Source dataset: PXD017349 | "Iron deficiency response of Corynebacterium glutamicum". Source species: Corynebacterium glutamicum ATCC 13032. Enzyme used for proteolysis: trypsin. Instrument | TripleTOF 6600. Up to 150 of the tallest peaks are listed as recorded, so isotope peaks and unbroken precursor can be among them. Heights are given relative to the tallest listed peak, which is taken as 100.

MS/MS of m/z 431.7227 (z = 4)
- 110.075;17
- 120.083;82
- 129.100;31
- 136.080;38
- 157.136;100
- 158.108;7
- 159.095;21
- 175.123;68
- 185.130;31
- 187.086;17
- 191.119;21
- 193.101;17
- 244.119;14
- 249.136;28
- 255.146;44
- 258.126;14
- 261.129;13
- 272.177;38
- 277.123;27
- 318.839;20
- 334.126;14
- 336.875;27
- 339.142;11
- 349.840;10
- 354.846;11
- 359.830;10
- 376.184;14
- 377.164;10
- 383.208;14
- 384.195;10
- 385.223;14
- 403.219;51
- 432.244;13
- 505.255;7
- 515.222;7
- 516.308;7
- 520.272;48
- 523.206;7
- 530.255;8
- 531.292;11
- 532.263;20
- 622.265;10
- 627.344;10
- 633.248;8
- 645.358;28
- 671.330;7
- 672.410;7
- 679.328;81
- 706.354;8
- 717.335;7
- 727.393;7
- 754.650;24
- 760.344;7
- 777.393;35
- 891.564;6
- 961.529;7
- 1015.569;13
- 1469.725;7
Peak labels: 383.208 y3 | 520.272 y4 | 671.330 b13++ | 706.354 y5 | 777.393 y6 | 961.529 y8
Peptide call: YGVGSGEIALAWHHAR [0.90]
PTMs: none | Elemental formula: C78H114N24O21 | Calculated monoisotopic mass: 1722.8590 Da | Precursor error: +1.5 ppm | Matched intensity: 9% | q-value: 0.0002 | Source protein: Aldo/keto reductases, related to diketogulonate reductase (Cgl0525, Q8NSZ0) | Protein positions: 200-215 | Observed mass: 1722.862 Da